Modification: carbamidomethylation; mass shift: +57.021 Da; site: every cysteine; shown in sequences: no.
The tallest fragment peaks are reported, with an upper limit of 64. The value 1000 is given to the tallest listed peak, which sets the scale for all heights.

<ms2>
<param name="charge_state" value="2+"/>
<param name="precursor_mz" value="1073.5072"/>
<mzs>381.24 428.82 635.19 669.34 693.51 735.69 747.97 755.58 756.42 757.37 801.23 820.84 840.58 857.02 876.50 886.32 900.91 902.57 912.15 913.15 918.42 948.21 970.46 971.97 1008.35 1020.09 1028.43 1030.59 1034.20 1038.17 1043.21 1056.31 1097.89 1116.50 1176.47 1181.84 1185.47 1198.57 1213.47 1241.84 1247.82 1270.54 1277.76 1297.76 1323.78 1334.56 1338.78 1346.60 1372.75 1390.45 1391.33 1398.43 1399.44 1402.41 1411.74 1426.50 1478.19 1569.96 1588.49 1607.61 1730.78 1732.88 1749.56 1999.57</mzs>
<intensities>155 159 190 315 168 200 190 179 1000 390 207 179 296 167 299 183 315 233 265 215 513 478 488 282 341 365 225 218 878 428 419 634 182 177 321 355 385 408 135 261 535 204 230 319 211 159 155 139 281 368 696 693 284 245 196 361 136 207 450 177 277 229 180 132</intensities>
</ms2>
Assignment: TAFDEAIAELDTLSEE[Methyl]SYK (0.45); alternatively TAFDEAIAELDTLSE[Methyl]ESYK (0.40)
The peaks do not settle the modification site.
Precursor neutral mass: 2145.000 Da
Peaks accounted for (best match): 635.19 = b6, 669.34 = y5, 756.42 = y6 or y13^2, 801.23 = b8-H2O, 948.21 = b9, 970.46 = y8, 1176.47 = b11, 1198.57 = y10, 1277.76 = b12, 1372.75 = b13-H2O, 1390.45 = b13, 1398.43 = y12, 1399.44 = y12+i, 1749.56 = b16

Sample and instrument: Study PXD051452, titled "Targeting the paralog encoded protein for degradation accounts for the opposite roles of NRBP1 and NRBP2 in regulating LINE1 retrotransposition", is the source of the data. The biological material was derived from Homo sapiens. CHAPS lysis, anti-NRBP1/2 or IgG immunoprecipitation on Protein G Dynabeads, 4–12% Bis-Tris gel, in-gel trypsin digestion; nanoLC C18 on LTQ Orbitrap XL (TOP5) or Orbitrap Elite (TOP25), data-dependent acquisition. Sample conditions: strain: MCF-7; material: cells; extract: immunoprecipitate, in-gel trypsin digest. The protease here was trypsin. Fragments were measured at unit resolution, so match them within 0.5 m/z.